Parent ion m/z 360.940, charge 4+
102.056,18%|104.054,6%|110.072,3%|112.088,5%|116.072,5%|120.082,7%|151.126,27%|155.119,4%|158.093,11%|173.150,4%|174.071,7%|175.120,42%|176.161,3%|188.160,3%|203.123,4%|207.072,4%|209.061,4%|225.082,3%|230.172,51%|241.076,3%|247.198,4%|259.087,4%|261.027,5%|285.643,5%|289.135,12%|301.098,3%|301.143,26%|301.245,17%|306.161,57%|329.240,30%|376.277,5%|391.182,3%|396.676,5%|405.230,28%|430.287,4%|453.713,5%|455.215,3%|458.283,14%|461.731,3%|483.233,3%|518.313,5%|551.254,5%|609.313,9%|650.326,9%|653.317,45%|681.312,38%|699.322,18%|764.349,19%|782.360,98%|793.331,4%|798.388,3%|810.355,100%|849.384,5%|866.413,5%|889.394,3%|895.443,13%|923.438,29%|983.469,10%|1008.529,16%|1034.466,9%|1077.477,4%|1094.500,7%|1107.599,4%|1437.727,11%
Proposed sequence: (+229.16)-VEGQELLVMR, carrying a calcium ion in place of two protons (+37.947 Da) at an undetermined site 0.90
Protein's organism: Cupriavidus necator
Peaks accounted for: E immonium at 102.056, M immonium at 104.054, R-17 immonium at 112.088, y1-17 at 158.093, y1 at 175.120, cleaved tag at 230.172, y2-17 at 289.135, a1 at 301.245, y2 at 306.161, b1 at 329.240, y6-17^2+ at 391.182, y3 at 405.230, a2 at 430.287, y7-17^2+ at 455.215, b2 at 458.283, y8-18^2+ at 483.233, y4 at 518.313, a5 at 782.360, b5-17 at 793.331, y6 at 798.388, b5 at 810.355, a6 at 895.443, b6 at 923.438, y8 at 983.469, y9-18 at 1094.500

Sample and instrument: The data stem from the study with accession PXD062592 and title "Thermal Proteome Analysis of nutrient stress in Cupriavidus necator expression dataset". The sample was sourced from Cupriavidus necator H16. Recorded for this sample: strain: H16; material: cells. The enzyme used for digestion was trypsin. Recorded on Q Exactive. The peak lists were processed by MaxQuant, which moves fragments of known charge to their 1+ m/z.